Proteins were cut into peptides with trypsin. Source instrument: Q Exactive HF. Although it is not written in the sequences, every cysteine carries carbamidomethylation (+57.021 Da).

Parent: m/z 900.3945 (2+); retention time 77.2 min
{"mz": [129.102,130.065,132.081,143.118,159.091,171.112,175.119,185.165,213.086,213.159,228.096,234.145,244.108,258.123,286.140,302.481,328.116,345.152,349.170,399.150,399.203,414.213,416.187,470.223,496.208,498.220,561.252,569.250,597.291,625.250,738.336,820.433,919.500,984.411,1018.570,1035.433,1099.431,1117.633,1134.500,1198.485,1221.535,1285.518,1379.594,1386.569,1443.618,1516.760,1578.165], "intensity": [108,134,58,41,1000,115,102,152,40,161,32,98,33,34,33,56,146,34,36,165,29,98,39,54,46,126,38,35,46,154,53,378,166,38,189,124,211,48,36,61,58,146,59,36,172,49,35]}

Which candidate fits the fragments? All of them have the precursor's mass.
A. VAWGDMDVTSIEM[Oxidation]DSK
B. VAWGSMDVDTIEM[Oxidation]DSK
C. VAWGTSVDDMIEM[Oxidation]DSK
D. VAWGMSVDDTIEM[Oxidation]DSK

Candidate C.

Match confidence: 99%
Explained peaks:
y2	234.145
y3	349.170
y4	496.208
y5	625.250
y6	738.336
y8	984.411
y9	1099.431
y10	1198.485
y11	1285.518
y12	1386.569
y13	1443.618
b2	171.112
b4	414.213
y1-H2O	129.102
y5-CH4SO	561.252
y9-CH4SO	1035.433
y10-CH4SO	1134.500
y11-CH4SO	1221.535
y13-CH4SO	1379.594
a2	143.118
int. WG	244.108
int. AW	258.123
imm W	159.091
Probable second peptide in the scan: VIAPDDAVVVPFTAQTR, 2+, precursor 899.99. Ions: y1 175.119, b2 213.159, y7 820.433, y8 919.500, y9 1018.570, y10 1117.633